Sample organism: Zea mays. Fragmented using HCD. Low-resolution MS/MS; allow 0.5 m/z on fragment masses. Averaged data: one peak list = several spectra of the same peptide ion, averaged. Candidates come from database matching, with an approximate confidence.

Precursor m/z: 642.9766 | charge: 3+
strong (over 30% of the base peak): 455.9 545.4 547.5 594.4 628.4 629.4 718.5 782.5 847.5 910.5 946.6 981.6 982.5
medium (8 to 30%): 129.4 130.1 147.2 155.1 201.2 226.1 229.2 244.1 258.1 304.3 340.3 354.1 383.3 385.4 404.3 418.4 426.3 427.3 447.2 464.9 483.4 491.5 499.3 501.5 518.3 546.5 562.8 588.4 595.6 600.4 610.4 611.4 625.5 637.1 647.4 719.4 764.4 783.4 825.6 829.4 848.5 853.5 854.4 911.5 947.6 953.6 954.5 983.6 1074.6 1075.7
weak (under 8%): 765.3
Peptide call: RVENEPGAGAVEAENGAEK
Assignment confidence: 0.99
Modified residues: none
Molecular formula: C78H127N25O32
Explained intensity: 62%
Residues the ladder does not order: R1-E3, P6-G7, G16-E18
Annotation: y1 at 147.2, b3 at 385.4, y4 at 404.3, b8++ at 427.3, b9++ at 455.9, b10++ at 491.5, b4 at 499.3, y5 at 518.3, b5-H2O at 610.4, b5-NH3 at 611.4, b5 at 628.4, precursor-H2O+++ at 637.1, y6 at 647.4, y7 at 718.5, y7 iso1 at 719.4, b7-H2O at 764.4, b7 at 782.5, b7 iso1 at 783.4, y8-H2O at 829.4, y8 at 847.5, y8 iso1 at 848.5, b8 at 853.5, b8 iso1 at 854.4, b9 at 910.5, b9 iso1 at 911.5, y9 at 946.6, y9 iso1 at 947.6, b10 at 981.6, b10 iso1 at 982.5, y11 at 1074.6, y11 iso1 at 1075.7